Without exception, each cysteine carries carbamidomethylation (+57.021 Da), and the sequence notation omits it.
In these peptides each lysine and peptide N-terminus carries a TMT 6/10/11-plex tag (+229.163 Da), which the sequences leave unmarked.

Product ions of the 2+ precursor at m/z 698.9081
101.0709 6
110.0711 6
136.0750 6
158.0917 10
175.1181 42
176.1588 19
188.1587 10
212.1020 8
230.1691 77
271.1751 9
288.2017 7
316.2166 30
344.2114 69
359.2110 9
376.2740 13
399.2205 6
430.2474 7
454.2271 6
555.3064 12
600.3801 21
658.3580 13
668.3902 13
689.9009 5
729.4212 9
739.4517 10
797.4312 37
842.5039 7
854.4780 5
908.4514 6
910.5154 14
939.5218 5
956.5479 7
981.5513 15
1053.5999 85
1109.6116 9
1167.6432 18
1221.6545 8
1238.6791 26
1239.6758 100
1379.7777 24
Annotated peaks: 175.1181 (y1 +R) | 288.2017 (y2 +L) | 600.3801 (y5 +LAQ) | 729.4212 (y6 +E) | 842.5039 (y7 +L) | 956.5479 (y8 +N) | 1053.5999 (y9 +P) | 344.2114 (b1 +N) | 555.3064 (b3 +PN) | 668.3902 (b4 +L) | 797.4312 (b5 +E) | 910.5154 (b6 +L) | 981.5513 (b7 +A) | 1109.6116 (b8 +Q) | 158.0917 (y1-17) | 271.1751 (y2-17) | 939.5218 (y8-17) | 316.2166 (a1) | 689.9009 (p-18^2+) | 212.1020 (internal-PN) | 454.2271 (internal-PNLE) | 101.0709 (Q immonium) | 230.1691 (tag ion)
Candidate: NPNLELAQLR
Match confidence: almost certain, 99%
Also possible: -
Modifications: only the fixed ones | Elemental formula: C58[13C]4H106N17[15N]O18 | Monoisotopic mass: 1395.8037 Da | Matched intensity: 64% | Bond coverage: 9 of 9 | Organism: Nematostella vectensis | Precursor neutral mass: 1395.802 Da

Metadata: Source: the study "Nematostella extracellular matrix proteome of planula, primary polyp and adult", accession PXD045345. This one is from Nematostella vectensis. Digestion enzyme: trypsin. Instrument used: Q Exactive.